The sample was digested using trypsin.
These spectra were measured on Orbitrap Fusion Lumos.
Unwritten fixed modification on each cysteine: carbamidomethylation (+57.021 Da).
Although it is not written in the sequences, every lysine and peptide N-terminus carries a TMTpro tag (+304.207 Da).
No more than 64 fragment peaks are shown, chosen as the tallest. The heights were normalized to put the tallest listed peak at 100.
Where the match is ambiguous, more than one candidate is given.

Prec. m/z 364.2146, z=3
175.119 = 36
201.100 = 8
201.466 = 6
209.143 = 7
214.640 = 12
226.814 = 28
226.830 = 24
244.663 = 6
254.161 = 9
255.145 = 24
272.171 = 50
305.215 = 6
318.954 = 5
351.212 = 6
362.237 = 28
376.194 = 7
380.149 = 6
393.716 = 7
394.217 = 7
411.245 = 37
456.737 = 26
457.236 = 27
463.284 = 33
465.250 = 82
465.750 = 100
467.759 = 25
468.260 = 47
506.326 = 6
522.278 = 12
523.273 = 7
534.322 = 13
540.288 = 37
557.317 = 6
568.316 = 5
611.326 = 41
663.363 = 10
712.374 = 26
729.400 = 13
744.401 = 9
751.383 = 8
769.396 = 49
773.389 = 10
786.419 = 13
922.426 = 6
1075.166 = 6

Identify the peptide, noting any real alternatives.
- GTAERPR | 0.99

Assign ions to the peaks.
  175.119 y1
  214.640 y3(2+)
  254.161 y2-18
  255.145 y2-17
  272.171 y2
  305.215 cleaved tag
  362.237 b1
  411.245 y3-17
  463.284 b2
  506.326 a3
  534.322 b3
  540.288 y4-17
  557.317 y4
  611.326 y5-17
  663.363 b4
  712.374 y6-17
  729.400 y6

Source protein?
Large ribosomal subunit protein uL18 (rplR, Q6MJ28), residues 29 to 35.

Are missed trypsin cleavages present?
No.

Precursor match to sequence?
theoretical_mz=364.2145; error=+0.4 ppm.

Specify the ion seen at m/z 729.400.
The peak at m/z 729.400 is y6: the last 6 residues (TAERPR), charge 1+.